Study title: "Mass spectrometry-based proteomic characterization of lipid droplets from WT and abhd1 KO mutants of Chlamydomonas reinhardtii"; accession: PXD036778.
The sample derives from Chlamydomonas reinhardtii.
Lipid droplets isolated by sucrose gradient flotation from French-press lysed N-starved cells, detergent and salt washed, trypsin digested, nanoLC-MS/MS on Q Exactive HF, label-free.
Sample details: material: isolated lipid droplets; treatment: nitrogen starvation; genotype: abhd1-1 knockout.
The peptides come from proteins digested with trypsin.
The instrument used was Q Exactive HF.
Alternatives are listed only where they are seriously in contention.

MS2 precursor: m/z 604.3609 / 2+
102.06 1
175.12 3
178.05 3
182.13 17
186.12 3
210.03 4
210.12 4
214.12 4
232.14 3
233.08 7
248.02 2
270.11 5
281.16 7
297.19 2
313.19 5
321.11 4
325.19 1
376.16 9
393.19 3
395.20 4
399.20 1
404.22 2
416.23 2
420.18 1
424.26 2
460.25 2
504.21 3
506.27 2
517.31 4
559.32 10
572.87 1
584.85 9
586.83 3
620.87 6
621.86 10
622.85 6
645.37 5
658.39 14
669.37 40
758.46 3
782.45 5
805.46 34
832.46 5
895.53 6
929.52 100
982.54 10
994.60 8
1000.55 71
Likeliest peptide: NVVLLPGVPGSR (prob. 99%)
Mods: none; Molecular formula: C54H94N16O15; Bonds covered: 6 of 11; Residues the ladder does not order: N1-V2, P6-V8, P9-S11
Matched peaks: 175.12 -> y1 | 186.12 -> a2 | 214.12 -> b2 | 313.19 -> b3 | 399.20 -> y4-NH3 | 416.23 -> y4 | 669.37 -> y7 | 782.45 -> y8 | 895.53 -> y9 | 994.60 -> y10